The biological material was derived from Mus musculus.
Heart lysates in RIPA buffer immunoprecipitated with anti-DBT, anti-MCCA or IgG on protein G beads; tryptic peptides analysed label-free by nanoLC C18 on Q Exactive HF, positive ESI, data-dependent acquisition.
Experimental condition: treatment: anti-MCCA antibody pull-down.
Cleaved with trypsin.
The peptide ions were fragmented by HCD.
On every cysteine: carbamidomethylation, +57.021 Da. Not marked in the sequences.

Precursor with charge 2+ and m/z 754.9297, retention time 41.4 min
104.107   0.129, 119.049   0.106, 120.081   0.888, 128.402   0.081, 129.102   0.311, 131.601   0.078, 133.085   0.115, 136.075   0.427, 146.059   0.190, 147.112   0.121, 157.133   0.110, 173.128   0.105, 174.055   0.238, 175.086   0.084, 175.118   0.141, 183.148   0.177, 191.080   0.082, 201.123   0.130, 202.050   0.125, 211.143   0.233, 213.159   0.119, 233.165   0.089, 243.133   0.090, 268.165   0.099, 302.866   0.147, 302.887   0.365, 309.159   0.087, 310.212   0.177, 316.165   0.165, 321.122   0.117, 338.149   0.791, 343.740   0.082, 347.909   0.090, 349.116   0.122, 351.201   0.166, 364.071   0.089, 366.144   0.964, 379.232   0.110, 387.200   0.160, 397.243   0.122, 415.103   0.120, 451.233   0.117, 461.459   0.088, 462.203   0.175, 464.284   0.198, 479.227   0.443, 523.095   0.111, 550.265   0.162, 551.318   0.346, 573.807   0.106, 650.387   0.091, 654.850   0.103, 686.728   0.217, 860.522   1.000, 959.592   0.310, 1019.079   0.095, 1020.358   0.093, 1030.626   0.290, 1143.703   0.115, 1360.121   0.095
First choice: W[Dioxidation]FLAVPLVSLGFK - 90%
PTMs: dioxidation on W1
Precursor mass error: +0.6 ppm
Intensity explained: 61%
Cleavages seen: 9 of 12
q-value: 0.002
Source protein: NADH dehydrogenase [ubiquinone] 1 alpha subcomplex subunit 9, mitochondrial (Ndufa9, Q9DC69)
Position in protein: 222-234
Order not shown by the fragments: W1-F2, P6-L7, G11-F12
Marked peaks:
m/z 120.08: imm(F)
m/z 129.10: y1-H2O
m/z 147.11: y1
m/z 173.13: int. SL-CO
m/z 183.15: int. PL-CO
m/z 191.08: a1
m/z 201.12: int. SL
m/z 211.14: int. PL
m/z 213.16: int. LV
m/z 268.17: int. AVP
m/z 310.21: int. VPL
m/z 338.15: a2
m/z 351.20: y3
m/z 366.14: b2
m/z 397.24: int. PLVS
m/z 451.23: a3
m/z 464.28: y4
m/z 479.23: b3
m/z 550.27: b4
m/z 551.32: y5
m/z 650.39: y6
m/z 860.52: y8
m/z 959.59: y9
m/z 1030.63: y10
m/z 1143.70: y11